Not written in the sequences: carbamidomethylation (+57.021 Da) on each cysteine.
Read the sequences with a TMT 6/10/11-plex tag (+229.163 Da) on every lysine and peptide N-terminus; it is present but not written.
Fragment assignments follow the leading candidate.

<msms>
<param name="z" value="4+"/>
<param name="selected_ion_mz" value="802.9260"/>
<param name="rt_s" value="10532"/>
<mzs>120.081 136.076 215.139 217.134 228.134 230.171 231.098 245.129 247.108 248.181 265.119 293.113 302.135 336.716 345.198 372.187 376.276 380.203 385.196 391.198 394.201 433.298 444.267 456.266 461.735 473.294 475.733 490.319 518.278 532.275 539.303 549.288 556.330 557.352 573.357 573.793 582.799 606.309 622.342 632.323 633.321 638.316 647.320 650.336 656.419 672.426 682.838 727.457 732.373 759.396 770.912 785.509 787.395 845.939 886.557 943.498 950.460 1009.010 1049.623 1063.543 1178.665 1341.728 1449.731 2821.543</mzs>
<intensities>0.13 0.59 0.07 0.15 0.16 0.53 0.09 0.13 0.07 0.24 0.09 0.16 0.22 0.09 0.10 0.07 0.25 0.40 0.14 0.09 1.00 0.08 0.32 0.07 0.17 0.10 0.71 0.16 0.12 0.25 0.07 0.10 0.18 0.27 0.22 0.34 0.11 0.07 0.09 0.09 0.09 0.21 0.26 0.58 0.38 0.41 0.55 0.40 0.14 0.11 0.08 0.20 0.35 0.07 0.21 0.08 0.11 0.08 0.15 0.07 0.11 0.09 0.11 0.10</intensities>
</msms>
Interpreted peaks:
- y1 +K, 376.276
- y2 +N, 490.319
- b1 +D, 345.198
- b3 +FG, 549.288
- b4 +T, 650.336
- b5 +H, 787.395
- b5++, 394.201
- b6 +Y, 950.460
- b6++, 475.733
- b7 +I, 1063.543
- b7++, 532.275
- b8++ +T, 582.799
- b9++ +E, 647.320
- b10++ +A, 682.838
- b11++ +V, 732.373
- b14++ +LGG, 845.939
- y2-NH3, 473.294
- y3-CH4SO, 573.357
- y4-CH4SO, 672.426
- y5-CH4SO, 785.509
- y6-CH4SO, 886.557
- y7-CH4SO, 1049.623
- y8-CH4SO, 1178.665
- y9-CH4SO, 1341.728
- b4-H2O, 632.323
- b5-H2O++, 385.196
- b8-H2O++, 573.793
- b9-H2O++, 638.316
- a4, 622.342
- a5, 759.396
- internal IT, 215.139
- internal LGG, 228.134
- internal TE, 231.098
- internal YT-H2O, 247.108
- internal YT, 265.119
- internal YE, 293.113
- internal TEA, 302.135
- internal GGIY, 391.198
- imm(F), 120.081
- imm(Y), 136.076
- whole tag, 230.171
Peptide: DFGTHYITEAVLGGIYEYTLVM(ox)NK [90%]
Modified residues: oxidation on M22 | Monoisotopic mass: 3207.6568 Da | Error: +5.6 ppm | Explained intensity: 71% | Backbone bonds with an ion: 13 of 23 | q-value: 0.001 | Source protein: Complement component C8 beta chain (C8B, P07358) | Species: Homo sapiens | Measured neutral mass: 3207.675 Da | Order taken from the database: F2-G3, L12-G14, I15-M22

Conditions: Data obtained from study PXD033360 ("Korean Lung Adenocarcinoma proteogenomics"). The sample comes from Homo sapiens. Proteogenomic study of lung adenocarcinoma in never-smokers lacking EGFR and ALK alterations, integrating genome, transcriptome and TMT-based proteome and phosphoproteome of tumors and adjacent normal tissue. Tumors were classified into proliferation, immune, angiogenesis and metabolism subgroups with distinct outcomes. Each run is one high-pH fraction of a TMT 10-plex set mixing several patients' samples. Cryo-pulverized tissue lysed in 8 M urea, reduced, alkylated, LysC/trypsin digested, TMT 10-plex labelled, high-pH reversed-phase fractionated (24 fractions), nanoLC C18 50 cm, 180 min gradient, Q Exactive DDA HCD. Conditions of this sample: material: lung tissue; clinical group: never-smoker lung adenocarcinoma without EGFR or ALK alteration; extract: tryptic peptides, high-pH reversed-phase fraction, global proteome; fraction: 20. Proteins were subjected to digestion with trypsin. MS/MS on Q Exactive, fragmentation by HCD.